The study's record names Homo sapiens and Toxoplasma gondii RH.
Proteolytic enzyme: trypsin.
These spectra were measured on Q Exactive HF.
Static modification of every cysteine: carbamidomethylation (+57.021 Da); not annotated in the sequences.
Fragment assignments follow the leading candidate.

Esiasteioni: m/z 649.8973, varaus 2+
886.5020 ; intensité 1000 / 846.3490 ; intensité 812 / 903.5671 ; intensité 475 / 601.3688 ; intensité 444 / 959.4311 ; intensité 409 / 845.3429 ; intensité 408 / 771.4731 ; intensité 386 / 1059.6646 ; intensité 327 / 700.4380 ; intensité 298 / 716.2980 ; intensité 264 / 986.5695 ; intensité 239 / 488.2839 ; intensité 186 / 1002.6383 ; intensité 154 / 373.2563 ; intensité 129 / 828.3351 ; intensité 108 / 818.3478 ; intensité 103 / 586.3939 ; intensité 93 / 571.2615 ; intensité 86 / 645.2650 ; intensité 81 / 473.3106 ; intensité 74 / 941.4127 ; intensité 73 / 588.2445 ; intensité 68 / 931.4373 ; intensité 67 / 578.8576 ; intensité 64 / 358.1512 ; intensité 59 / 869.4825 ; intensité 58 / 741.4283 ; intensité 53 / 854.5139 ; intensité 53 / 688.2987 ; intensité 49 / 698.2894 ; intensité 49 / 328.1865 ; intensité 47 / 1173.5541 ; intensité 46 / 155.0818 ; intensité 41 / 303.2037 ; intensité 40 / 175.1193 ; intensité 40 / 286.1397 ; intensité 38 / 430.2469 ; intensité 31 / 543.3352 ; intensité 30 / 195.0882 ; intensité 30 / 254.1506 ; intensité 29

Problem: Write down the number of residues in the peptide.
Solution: Residue count: 14.

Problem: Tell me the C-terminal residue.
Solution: Lysine (K).

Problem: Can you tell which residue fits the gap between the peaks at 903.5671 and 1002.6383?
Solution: That is a gap of 99.0712, so it matches valine (V) (residue mass 99.0684).

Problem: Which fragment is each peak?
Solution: [(303.2037, "y3+"), (473.3106, "y5+"), (578.8576, "y12++"), (586.3939, "y6+"), (903.5671, "y9+"), (1002.6383, "y10+"), (1059.6646, "y11+")]

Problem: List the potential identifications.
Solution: AAPGVGFLLGLVGK (confidence 99%)
Probably mixed in: GHYTEGAELVDAVLDVVR (3+, m/z 648.34): y1+ 175.1193, b2+ 195.0882, b3+ 358.1512, y3+ 373.2563, y4+ 488.2839, b5+ 588.2445, y5+ 601.3688, b6+ 645.2650, y6+ 700.4380, b7+ 716.2980, y7+ 771.4731, b8+ 845.3429, y8+ 886.5020